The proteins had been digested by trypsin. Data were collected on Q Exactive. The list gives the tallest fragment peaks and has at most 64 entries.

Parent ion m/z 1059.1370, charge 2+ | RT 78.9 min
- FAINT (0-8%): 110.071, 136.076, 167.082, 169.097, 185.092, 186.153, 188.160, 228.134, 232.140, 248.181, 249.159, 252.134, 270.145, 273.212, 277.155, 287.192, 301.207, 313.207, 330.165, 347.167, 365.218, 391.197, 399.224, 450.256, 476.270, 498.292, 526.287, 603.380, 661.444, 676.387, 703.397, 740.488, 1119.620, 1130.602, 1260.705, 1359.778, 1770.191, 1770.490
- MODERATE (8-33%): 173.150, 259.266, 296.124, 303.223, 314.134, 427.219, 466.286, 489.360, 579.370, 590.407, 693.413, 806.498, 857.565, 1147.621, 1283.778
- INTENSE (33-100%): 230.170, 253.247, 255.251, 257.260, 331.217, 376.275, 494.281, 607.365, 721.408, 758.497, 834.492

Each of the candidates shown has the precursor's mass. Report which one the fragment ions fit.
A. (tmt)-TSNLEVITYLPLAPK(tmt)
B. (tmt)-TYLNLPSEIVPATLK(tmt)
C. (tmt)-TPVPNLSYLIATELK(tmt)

Result: B, (tmt)-TYLNLPSEIVPATLK(tmt). Matches (b and y ions) = 2 for A, 15 for B and 3 for C.

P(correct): 99%
Peak labels:
136.076  Y immonium
167.082  internal PS-H2O
169.097  internal PA
185.092  internal PS
228.134  internal LN
230.170  cleaved tag
249.159  internal YL-CO
252.134  internal PAT-H2O
270.145  internal PAT
277.155  internal YL
296.124  internal PSE-H2O
303.223  a(1)
314.134  internal PSE
330.165  internal SEI
331.217  b(1)
376.275  y(1)
391.197  internal YLN
427.219  internal LPSE
466.286  a(2)
476.270  b(2)-H2O
489.360  y(2)
494.281  b(2)
526.287  internal PSEIV
579.370  a(3)
590.407  y(3)
607.365  b(3)
661.444  y(4)
693.413  a(4)
703.397  b(4)-H2O
721.408  b(4)
740.488  y(5)-H2O
758.497  y(5)
806.498  a(5)
834.492  b(5)
857.565  y(6)
1119.620  a(8)
1130.602  b(8)-NH3
1147.621  b(8)
1260.705  b(9)
1283.778  y(10)
1359.778  b(10)